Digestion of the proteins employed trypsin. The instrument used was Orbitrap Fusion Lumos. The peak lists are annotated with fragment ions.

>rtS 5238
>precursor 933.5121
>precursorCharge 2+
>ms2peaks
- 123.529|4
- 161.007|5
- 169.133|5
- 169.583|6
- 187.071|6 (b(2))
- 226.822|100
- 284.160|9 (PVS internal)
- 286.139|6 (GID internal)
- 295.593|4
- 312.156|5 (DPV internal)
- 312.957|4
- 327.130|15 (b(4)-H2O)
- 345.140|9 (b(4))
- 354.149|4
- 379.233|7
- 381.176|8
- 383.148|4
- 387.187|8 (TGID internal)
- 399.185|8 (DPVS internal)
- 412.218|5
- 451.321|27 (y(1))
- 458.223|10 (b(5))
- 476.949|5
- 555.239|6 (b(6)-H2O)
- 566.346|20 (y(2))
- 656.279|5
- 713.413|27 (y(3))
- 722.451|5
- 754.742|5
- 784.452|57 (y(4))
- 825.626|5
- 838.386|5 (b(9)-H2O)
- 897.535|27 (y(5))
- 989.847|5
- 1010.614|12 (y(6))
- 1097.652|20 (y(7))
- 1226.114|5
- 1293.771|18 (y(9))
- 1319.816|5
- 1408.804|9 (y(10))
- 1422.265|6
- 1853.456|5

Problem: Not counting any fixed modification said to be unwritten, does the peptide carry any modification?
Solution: Reportable modification: yes; a TMTpro tag on K15.

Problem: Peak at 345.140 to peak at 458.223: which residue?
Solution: For a gap of 113.083, the match is leucine or isoleucine (L/I), with residue mass 113.084.

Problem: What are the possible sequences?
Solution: DATGIDPVSLIAFDK[+304.2071]
Confidence: almost certain

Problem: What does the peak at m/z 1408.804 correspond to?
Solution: That's y(10) at m/z 1408.804, in other words the last 10 residues (DPVSLIAFDK), charge 1+.

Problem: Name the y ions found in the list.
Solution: y1, y2, y3, y4, y5, y6, y7, y9 and y10.

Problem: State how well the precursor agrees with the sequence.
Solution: The m/z should be 933.5126 in theory, so the error is -0.6 ppm.

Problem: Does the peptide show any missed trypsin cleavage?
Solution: No missed cleavages.